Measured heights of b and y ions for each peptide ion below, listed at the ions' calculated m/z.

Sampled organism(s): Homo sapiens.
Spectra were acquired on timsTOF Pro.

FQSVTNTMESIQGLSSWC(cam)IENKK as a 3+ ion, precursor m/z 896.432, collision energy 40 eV
1270.610 [100](y22²⁺)  363.166 [74](b3)  276.134 [71](b2)  1064.519 [67](y8)  1206.580 [61](y21²⁺)
791.408 [55](y6)  955.461 [54](y16²⁺)  631.377 [43](y5)  518.293 [43](y4)  1063.006 [36](y18²⁺)
677.325 [36](b6)  1113.530 [34](y19²⁺)  977.487 [32](y7)  1163.064 [32](y20²⁺)  1321.657 [32](y11)
563.282 [23](b5)  1151.551 [11](y9)  462.235 [6](b4)

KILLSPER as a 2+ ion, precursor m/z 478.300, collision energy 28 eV
601.330 [100](y5)  714.414 [99](y6)  827.499 [63](y7)  488.246 [36](y4)  401.214 [29](y3)
242.186 [16](b2)  781.482 [3](b7)

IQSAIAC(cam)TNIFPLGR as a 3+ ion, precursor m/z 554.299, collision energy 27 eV
442.277 [100](y4)  589.346 [46](y5)  345.224 [46](y3)  917.520 [40](y8)  513.303 [39](b5)
1077.551 [29](y9)

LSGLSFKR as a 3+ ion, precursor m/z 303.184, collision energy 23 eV
537.314 [100](y4)  303.214 [69](y2)  354.214 [60](y6²⁺)  397.730 [54](y7²⁺)  450.282 [54](y3)
225.645 [44](y3²⁺)  707.420 [44](y6)  650.398 [37](y5)